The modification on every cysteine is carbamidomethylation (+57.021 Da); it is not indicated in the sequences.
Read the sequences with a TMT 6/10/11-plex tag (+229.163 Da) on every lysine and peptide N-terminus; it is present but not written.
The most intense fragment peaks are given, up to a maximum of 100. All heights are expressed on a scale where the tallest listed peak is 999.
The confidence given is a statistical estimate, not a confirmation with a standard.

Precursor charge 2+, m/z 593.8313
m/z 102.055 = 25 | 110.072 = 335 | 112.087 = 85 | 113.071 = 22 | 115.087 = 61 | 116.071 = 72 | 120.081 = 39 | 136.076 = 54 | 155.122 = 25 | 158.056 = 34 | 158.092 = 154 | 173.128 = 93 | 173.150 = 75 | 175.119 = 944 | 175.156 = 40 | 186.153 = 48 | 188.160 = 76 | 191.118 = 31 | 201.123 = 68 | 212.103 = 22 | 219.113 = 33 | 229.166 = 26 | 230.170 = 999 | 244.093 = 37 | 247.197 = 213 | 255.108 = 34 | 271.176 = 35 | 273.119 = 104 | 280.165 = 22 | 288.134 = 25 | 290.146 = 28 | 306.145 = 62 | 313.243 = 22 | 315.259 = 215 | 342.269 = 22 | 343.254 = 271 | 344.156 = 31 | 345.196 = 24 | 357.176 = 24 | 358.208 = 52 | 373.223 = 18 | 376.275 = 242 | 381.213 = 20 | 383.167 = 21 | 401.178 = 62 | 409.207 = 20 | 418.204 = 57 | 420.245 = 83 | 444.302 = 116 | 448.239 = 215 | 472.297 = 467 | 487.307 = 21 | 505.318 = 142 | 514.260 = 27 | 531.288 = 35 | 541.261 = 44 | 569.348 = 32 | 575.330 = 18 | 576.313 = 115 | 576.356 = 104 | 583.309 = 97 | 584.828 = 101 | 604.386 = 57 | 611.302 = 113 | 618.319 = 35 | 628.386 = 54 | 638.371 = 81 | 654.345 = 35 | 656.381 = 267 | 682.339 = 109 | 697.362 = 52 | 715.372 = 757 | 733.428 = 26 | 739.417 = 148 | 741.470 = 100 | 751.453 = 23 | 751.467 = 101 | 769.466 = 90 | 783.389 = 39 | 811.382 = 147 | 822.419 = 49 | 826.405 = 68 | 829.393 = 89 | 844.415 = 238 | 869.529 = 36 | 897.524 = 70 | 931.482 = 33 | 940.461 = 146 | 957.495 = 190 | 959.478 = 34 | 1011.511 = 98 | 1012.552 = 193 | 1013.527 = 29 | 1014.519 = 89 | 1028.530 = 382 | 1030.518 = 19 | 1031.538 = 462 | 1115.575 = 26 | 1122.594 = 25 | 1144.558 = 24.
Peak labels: {"y1": 175.119, "y2": 290.146, "y4": 418.204, "y5": 531.288, "y6": 618.319, "y7": 715.372, "y8": 844.415, "b1": 343.254, "b2": 472.297, "b3": 569.348, "b4": 656.381, "b5": 769.466, "b7": 897.524, "b8": 1012.552, "y1-NH3": 158.092, "y2-NH3": 273.119, "y3-NH3": 344.156, "y4-NH3": 401.178, "y5-NH3": 514.260, "y7-H2O": 697.362, "y8-H2O": 826.405, "b4-H2O": 638.371, "b5-H2O": 751.453, "a1": 315.259, "a2": 444.302, "a4": 628.386, "a5": 741.470, "a7": 869.529, "p-H2O²⁺": 584.828, "int. SL-CO": 173.128, "int. SL": 201.123, "int. GAD": 244.093, "int. LGAD": 357.176, "int. PSLGAD": 541.261, "E immonium": 102.055, "R-NH3 immonium": 112.087, "cleaved tag": 230.170}
Suggested sequence: IEPSLGADR (confidence 90%)
PTMs: only the fixed ones
Elemental formula: C48[13C]4H88N13[15N]O17
Precursor error: -6.4 ppm
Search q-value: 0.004
Taxon: Staphylococcus aureus
Termini: one end was not made by the enzyme

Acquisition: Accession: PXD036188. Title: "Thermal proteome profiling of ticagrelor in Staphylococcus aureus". Origin (species): Staphylococcus aureus. Sample conditions: tmt mix: ticagrelor doses and temperatures (2D thermal proteome profiling). The protease used was trypsin. Instrument used: Q Exactive.